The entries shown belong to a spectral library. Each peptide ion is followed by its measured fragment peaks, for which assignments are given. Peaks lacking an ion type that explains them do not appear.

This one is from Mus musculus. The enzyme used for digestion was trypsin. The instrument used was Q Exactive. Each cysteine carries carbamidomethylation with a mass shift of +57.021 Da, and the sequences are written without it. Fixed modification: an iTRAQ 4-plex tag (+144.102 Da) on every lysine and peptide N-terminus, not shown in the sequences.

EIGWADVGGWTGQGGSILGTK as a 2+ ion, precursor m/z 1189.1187
145.1080	32	intact tag
159.0910	15	imm(W)
216.1130	6	GW-28 internal
244.1070	11	GW internal
246.1560	38	a1
274.1510	98	b1
291.2140	56	y1
315.1440	7	GWA internal
359.2400	11	a2
387.2350	45	b2
392.2610	40	y2
431.2720	14	y3-18
444.2570	100	b3
449.2830	94	y3
562.3670	72	y4
602.3410	61	a4
630.3370	42	b4
675.4520	12	y5
683.3660	6	b5-18
701.3730	35	b5
744.4790	5	y6-18
762.4840	7	y6
798.3910	8	b6-18
816.4000	89	b6
819.5020	14	y7
876.5260	29	y8
915.4650	7	b7
972.4880	8	b8
987.5660	8	y9-17
1029.5100	12	b9
1061.6060	16	y10
1162.6600	7	y11
Reliability: very strong, 99%

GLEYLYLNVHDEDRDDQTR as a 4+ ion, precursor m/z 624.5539
110.0710	39	imm(H)
136.0760	100	imm(Y)
145.1090	50	intact tag
175.1190	39	y1
228.1340	9	LN internal
315.2150	10	b2
395.6940	6	y6^2
404.2250	24	y3
429.5180	11	y10^3
444.2570	51	b3
453.2080	7	y7^2
517.7290	16	y8^2
519.2530	12	y4
575.2410	16	y9^2
579.3290	17	a4
607.3220	80	b4
635.2640	8	y10-17^2
643.7720	26	y10^2
692.4110	7	a5
693.3060	14	y11^2
720.4070	51	b5
741.8120	9	y12-17^2
750.3280	25	y12^2
806.8690	22	y13^2
883.4690	15	b6
888.4010	13	y14^2
Reliability: very strong, 99%